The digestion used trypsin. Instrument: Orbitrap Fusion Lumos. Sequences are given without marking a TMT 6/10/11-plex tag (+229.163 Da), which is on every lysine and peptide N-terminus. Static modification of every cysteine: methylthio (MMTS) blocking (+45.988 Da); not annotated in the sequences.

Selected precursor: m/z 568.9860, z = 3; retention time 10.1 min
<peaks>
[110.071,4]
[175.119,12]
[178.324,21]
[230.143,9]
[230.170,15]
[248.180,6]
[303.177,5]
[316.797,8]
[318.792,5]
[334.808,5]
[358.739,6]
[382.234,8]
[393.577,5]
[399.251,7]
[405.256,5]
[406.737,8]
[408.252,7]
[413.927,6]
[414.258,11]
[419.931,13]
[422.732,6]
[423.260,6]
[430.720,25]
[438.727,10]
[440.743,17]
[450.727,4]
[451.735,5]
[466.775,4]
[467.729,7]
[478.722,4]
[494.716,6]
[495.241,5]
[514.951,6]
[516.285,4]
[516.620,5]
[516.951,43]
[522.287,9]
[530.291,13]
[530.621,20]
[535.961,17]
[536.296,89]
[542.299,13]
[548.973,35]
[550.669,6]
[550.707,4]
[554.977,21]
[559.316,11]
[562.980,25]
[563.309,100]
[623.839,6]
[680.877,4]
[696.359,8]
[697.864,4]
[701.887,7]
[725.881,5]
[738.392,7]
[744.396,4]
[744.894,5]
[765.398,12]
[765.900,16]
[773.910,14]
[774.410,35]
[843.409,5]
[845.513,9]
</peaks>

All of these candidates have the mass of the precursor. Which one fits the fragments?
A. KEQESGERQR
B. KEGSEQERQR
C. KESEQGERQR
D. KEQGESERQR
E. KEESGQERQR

E fits best. A count of matched b and y ions gives 8 for A, 8 for B, 9 for C, 8 for D and 12 for E.

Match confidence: 99%
Fragment matches: p-17^3+ at 563.309, p-18^3+ at 562.980, y7^2+ at 430.720, intact tag at 230.170, y1 at 175.119, b3-18^2+ at 414.258, b6^2+ at 559.316, b3 at 845.513, y3^2+ at 230.143, b8^2+ at 701.887, b7^2+ at 623.839, b2^2+ at 358.739, b3^2+ at 423.260, y8^2+ at 495.241, y2 at 303.177, y7-17 at 843.409, b4^2+ at 466.775